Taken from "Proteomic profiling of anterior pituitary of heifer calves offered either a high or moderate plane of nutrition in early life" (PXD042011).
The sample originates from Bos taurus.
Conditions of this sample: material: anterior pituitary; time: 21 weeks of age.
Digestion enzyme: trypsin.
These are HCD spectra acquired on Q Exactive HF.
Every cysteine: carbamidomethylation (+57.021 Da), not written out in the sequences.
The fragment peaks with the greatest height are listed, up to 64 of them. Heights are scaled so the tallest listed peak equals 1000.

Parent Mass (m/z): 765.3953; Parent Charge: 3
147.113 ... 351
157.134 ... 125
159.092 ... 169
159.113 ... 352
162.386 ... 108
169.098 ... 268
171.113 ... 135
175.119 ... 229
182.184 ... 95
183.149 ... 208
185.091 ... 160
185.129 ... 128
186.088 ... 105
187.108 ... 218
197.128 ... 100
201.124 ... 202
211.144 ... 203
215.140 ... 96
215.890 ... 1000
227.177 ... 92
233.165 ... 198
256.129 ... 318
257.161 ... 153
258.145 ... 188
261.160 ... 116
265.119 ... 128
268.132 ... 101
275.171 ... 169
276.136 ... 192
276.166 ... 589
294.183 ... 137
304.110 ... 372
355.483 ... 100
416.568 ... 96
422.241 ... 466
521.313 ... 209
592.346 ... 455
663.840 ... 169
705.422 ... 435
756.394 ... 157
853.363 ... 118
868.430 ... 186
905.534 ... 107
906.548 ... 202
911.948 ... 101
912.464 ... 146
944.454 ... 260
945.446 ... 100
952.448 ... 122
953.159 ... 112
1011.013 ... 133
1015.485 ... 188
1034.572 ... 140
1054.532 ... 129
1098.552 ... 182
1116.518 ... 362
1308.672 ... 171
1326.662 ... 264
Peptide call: VSSPTETERCIESLIAVFQK, probability 0.99
Elemental formula: C99H164N26O34S
Error: +0.7 ppm
Cleavages seen: 10 of 19
Protein: Protein S100 (S100A11, A0ABI0NLF3)
Protein positions: 43-62
Protein's organism: Bos taurus
Residues the ladder does not order: V1-S2, P4-I11, S13-L14
Assigned peaks: 422.241 -> y3+, 592.346 -> y5+, 705.422 -> y6+, 159.113 -> a2+, 147.113 -> y1+, 256.129 -> b3-H2O+, 169.098 -> b2-H2O+, 187.108 -> b2+, 521.313 -> y4+, 258.145 -> y2-NH3+, 275.171 -> y2+, 257.161 -> y2-H2O+, 1034.572 -> y9+, 1011.013 -> y17++, 1054.532 -> y18++, 261.160 -> y4++, 905.534 -> y8+